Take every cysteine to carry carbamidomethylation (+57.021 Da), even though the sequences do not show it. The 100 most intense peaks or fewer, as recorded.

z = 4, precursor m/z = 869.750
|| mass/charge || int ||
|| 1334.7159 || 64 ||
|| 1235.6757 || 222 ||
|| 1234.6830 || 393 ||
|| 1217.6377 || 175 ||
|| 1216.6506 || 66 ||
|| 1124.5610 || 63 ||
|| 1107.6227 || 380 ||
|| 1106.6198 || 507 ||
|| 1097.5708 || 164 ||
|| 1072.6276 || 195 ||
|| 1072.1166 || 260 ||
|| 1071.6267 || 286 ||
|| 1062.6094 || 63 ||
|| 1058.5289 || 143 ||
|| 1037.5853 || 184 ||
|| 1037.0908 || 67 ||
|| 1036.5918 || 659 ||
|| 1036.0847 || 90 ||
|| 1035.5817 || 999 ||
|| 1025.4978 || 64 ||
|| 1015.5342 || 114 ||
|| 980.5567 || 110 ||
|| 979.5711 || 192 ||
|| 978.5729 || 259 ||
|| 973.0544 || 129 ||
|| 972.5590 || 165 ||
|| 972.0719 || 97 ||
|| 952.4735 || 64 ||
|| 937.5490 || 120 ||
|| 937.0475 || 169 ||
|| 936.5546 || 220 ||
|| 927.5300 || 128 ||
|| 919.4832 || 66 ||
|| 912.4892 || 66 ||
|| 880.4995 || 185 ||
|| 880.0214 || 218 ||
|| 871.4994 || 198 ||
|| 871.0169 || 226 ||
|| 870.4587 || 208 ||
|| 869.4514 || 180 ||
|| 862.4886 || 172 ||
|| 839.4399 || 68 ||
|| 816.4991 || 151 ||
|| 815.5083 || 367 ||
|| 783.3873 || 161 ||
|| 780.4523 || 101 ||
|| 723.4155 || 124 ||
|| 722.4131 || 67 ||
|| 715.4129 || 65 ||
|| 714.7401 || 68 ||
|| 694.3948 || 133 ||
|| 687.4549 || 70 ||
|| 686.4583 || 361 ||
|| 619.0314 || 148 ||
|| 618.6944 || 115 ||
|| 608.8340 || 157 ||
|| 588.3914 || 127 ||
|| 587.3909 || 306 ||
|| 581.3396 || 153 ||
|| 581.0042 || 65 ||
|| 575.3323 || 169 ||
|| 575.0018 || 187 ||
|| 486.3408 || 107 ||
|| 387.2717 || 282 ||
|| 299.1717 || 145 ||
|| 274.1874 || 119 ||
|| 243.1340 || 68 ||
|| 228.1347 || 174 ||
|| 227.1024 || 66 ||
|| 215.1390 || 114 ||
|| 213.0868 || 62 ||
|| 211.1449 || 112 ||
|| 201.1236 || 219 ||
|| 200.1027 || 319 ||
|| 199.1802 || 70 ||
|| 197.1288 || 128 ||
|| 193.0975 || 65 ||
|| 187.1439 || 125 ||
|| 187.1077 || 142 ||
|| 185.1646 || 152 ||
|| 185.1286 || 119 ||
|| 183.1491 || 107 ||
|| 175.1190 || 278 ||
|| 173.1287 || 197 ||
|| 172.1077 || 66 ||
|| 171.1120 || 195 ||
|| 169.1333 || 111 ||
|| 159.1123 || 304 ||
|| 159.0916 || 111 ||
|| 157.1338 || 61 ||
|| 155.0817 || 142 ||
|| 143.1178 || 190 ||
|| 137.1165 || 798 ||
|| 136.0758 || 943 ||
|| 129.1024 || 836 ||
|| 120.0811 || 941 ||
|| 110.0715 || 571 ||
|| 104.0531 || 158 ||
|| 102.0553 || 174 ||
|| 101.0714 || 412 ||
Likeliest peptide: AVKKIAIFGATGQTGLTTLAQAVQAGYEVTVLVR at M+1
Probability: 90%
Other contenders: n/a
Elemental formula: C157H264N42O46
Bonds covered: 17 of 33
Protein: Flavin reductase (NADPH) (BLVRB, P30043)
Location: 2-35
Species: Homo sapiens
Measured neutral mass: 3474.971 Da (M+1 peak)
Stretches of unproven order: A1-V2, K3-G15, L16-T18, Q21-A22
Assignments:
  101.0714 immonium Q
  102.0553 immonium E
  120.0811 immonium F
  136.0758 immonium Y
  143.1178 a(2)
  157.1338 int. IA-CO
  171.1120 b(2)
  172.1077 int. AQ-CO
  173.1287 int. VT-CO
  175.1190 y(1)
  185.1286 int. IA
  187.1439 int. LT-CO
  197.1288 int. LT-H2O
  200.1027 int. AQ
  201.1236 int. VT
  215.1390 int. LT
  228.1347 int. VQ
  274.1874 y(2)
  299.1717 int. QAV
  387.2717 y(3)
  486.3408 y(4)
  587.3909 y(5)
  588.3914 y(5) 13C
  608.8340 y(11)-H2O²⁺
  686.4583 y(6)
  694.3948 y(13)-NH3²⁺
  714.7401 b(22)³⁺
  722.4131 b(15)²⁺
  815.5083 y(7)
  871.4994 b(18)-NH3²⁺
  880.0214 b(18)²⁺
  927.5300 b(19)-H2O²⁺
  936.5546 b(19)²⁺
  972.0719 b(20)²⁺
  978.5729 y(8)
  979.5711 y(8) 13C
  1035.5817 y(9)
  1036.5918 y(9) 13C
  1062.6094 b(22)-H2O²⁺
  1071.6267 b(22)²⁺
  1106.6198 y(10)
  1107.6227 y(10) 13C
  1216.6506 y(11)-H2O
  1217.6377 y(11)-NH3
  1234.6830 y(11)
  1235.6757 y(11) 13C

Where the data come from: The sample material stems from Homo sapiens. The sample: strain: MCF-7; material: cell lysate; method: SILAC, Q Exactive; silac pair: MCF-7 vs MCF-7 control. The sample was digested using trypsin. Precursors were fragmented using HCD.